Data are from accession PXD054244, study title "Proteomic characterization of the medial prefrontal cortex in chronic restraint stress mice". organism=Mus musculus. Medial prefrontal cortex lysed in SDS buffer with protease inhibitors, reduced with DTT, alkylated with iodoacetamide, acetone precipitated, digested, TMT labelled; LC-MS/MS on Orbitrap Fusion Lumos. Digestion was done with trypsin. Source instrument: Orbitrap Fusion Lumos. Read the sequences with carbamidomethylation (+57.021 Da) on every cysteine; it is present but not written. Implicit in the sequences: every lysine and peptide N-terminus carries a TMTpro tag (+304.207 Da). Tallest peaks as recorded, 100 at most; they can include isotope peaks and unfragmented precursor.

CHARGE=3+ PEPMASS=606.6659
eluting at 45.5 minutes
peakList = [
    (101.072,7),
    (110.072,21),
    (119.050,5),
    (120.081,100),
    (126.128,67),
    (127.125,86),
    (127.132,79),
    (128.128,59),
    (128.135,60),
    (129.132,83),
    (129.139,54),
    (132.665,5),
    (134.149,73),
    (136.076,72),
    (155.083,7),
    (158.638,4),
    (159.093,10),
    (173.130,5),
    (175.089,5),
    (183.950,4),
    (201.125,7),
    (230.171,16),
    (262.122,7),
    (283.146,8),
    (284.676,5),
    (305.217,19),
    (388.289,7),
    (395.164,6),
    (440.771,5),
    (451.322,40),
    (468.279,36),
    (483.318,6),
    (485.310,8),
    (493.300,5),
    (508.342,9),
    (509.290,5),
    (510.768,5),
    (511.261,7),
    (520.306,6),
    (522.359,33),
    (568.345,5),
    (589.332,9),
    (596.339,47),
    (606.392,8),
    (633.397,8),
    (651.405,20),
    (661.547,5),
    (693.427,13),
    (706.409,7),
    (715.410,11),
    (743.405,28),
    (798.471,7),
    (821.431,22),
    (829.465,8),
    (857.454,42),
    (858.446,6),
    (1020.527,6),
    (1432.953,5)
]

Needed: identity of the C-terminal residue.
Residue: lysine (K).

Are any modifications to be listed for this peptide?
The answer is no.

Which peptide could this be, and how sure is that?
YQFNYFEAK (firm, 99%)

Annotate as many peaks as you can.
Q immonium (101.07), F immonium (120.08), reporter (126.13), reporter (127.13), reporter (127.13), reporter (128.13), reporter (128.14), reporter (129.13), reporter (129.14), reporter (134.15), Y immonium (136.08), FN internal (262.12), cleaved tag (305.22), y1 (451.32), b1 (468.28), y2 (522.36), a2 (568.35), b2 (596.34), y3-18 (633.40), y3 (651.41), a3 (715.41), b3 (743.41), y4 (798.47), b4 (857.45), b5 (1020.53)

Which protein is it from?
Hyaluronan and proteoglycan link protein 2 (Hapln2, Q9ESM3), residues 160 to 168.

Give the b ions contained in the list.
b1, b2, b3, b4 and b5.

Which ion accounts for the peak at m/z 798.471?
m/z: 798.471 | Ion: y4 | Description: the last 4 residues (FEAK), charge 1+